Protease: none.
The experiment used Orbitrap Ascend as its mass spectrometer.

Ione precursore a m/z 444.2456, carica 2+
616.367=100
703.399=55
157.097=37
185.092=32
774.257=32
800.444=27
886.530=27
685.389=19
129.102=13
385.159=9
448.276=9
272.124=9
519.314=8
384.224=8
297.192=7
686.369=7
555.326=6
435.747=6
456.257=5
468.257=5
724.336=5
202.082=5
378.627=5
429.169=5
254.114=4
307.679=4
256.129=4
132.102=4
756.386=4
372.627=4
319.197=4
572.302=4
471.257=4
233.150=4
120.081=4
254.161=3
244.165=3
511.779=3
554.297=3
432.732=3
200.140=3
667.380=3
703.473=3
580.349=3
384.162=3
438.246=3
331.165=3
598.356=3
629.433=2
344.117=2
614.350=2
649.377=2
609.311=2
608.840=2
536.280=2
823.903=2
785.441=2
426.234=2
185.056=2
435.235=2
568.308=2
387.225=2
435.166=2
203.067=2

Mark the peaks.
y1 132.102, y2 233.150, y4 448.276, y5 519.314, y6 616.367, y7 703.399, y8 800.444, b2 185.092, b3 272.124, b6 568.308, b8 756.386, y6-H2O 598.356, y7-H2O 685.389, y7-NH3 686.369, b3-H2O 254.114, a2 157.097, p-H2O^2+ 435.235, internal-AK 200.140, internal-SPA 256.129, internal-PAK 297.192, internal-SPAK 384.224

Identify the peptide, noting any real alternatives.
SPSPAKSTL
Conf.: 0.99

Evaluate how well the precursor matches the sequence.
The m/z calculates to 444.2453, so the error is +0.7 ppm.

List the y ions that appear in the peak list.
y1, y2, y4, y5, y6, y7 and y8.

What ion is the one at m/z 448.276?
The ion observed at m/z 448.276 is y4. It represents the last 4 residues (KSTL), charge 1+.